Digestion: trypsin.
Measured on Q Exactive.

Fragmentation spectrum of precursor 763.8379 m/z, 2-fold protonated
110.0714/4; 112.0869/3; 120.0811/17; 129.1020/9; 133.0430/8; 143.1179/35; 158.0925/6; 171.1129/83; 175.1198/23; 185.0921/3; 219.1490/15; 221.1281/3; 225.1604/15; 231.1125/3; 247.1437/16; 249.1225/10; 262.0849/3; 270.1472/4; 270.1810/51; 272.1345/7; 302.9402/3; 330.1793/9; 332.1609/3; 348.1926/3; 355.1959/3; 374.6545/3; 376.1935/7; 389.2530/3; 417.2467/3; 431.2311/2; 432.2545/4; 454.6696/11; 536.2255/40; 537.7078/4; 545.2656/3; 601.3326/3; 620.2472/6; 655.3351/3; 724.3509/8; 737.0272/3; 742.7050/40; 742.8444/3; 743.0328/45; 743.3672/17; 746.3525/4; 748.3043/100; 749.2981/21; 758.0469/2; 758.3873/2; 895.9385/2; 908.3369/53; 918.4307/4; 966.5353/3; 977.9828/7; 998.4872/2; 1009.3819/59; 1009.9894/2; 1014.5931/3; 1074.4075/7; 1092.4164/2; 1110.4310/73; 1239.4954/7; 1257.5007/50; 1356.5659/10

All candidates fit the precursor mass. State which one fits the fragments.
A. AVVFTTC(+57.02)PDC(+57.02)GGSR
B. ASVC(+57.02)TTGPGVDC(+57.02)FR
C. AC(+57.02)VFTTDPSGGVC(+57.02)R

Chosen: A (AVVFTTC(+57.02)PDC(+57.02)GGSR).

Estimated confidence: 99%
Identified fragments:
y7: 748.30
b2: 171.11
y10: 1110.43
y9: 1009.38
y8: 908.34
b3: 270.18
y11: 1257.50
y5: 536.23
a2: 143.12
y1: 175.12
Imm-F: 120.08
int. VF: 247.14
int. VF-CO: 219.15
y8++: 454.67
y12: 1356.57
int. FT: 249.12
int. VFT-H2O: 330.18
Imm-C(cam): 133.04
y11-H2O: 1239.50
y4: 376.19
y11-H2O++: 620.25
y1-NH3: 158.09
int. VFT: 348.19
Imm-R-NH3: 112.09
a4: 389.25
int. FT-CO: 221.13
b6-H2O: 601.33
int. FT-H2O: 231.11
b4: 417.25
y7++: 374.65
int. TC(+57.02): 262.08
y10-H2O: 1092.42